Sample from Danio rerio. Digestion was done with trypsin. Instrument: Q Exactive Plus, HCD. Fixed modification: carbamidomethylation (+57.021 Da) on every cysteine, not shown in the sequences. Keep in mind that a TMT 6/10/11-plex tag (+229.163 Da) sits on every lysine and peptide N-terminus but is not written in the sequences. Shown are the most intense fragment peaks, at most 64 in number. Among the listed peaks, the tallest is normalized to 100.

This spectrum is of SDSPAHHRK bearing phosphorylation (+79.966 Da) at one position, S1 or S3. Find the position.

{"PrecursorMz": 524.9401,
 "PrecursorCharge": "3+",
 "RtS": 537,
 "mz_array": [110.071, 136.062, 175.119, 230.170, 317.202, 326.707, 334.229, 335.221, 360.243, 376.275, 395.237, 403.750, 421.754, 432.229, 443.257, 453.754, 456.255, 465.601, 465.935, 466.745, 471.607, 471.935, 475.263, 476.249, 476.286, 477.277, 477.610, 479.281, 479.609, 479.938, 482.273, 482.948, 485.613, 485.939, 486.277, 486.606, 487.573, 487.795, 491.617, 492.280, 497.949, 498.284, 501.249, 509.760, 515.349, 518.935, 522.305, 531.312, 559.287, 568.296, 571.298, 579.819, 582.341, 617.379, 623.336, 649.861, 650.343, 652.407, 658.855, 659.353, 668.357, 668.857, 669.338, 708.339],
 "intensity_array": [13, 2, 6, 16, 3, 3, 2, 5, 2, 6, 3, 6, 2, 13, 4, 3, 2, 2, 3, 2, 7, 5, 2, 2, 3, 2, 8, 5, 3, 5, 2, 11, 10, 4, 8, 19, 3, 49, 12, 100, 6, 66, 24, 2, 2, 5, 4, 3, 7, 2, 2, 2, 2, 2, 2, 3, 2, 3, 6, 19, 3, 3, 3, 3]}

S3 is the site: SDS[Phospho]PAHHRK. Checked against b1 at 317.202, b2 at 432.229 and y7++ at 571.298: S3 fits, no fit for S1.

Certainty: high, 99%
Peak assignments: precursor-H3PO4+++ = 492.28 | y6++ = 487.80 | b3-H3PO4 = 501.25 | intact tag = 230.17 | b2 = 432.23 | H immonium = 110.07 | y4++ = 403.75 | y1 = 376.28 | y3++ = 335.22 | y6-NH3++ = 479.28 | precursor-H2O+++ = 518.94 | y7-H3PO4++ = 522.31 | b5-H3PO4 = 669.34 | y3-NH3 = 652.41 | b1 = 317.20 | y3-NH3++ = 326.71 | y4-NH3++ = 395.24 | y2-NH3 = 515.35 | y7++ = 571.30 | y8-H3PO4++ = 579.82